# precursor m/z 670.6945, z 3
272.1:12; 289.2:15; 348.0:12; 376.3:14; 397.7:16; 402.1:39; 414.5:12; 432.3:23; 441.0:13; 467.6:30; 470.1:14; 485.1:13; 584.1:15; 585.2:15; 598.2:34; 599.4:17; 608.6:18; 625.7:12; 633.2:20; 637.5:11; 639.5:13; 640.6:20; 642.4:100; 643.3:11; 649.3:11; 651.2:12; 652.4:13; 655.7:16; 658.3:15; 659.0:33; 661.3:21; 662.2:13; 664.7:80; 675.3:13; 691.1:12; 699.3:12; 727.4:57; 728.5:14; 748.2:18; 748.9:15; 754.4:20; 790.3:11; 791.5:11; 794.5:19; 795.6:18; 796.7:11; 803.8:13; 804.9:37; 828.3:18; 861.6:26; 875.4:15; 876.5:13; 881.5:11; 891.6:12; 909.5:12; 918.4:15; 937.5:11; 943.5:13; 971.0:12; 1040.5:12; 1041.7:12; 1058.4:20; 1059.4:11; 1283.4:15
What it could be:
- [TMT6plex]-SAPLPVSADDTPEVLNR (0.99)
Precursor mass error: -0.8 ppm | Matched intensity: 53% | Backbone bonds with an ion: 12 of 16 | Taxon: Homo sapiens | Precursor neutral mass: 2009.062 Da | Order not shown by the fragments: S1-L4, E13-V14
Peak annotations: 642.4: b11++, 664.7: p-H2O+++, 727.4: y6, 402.1: y3, 804.9: b14++, 598.2: b4, 467.6: b8-H2O++, 861.6: b15++, 633.2: b11-H2O++, 1058.4: y9, 794.5: b6, 608.6: y11++, 828.3: y7, 599.4: b4 isotope, 658.3: y12++, 918.4: b16++, 289.2: y2 or a1, 728.5: y6 isotope, 943.5: y8, 272.1: y2-NH3, 909.5: b16-H2O++, 691.1: b12++, 881.5: b7, 1059.4: y9 isotope

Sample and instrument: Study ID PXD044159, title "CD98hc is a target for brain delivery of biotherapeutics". Origin (species): Homo sapiens. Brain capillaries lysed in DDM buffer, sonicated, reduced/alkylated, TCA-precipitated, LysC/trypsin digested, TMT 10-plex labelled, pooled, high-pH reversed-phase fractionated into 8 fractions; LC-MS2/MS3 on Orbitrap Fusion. Proteins were digested with trypsin. Precursors were fragmented using CID; instrument: Orbitrap Fusion. Fragments were measured at unit resolution, so match them within 0.5 m/z.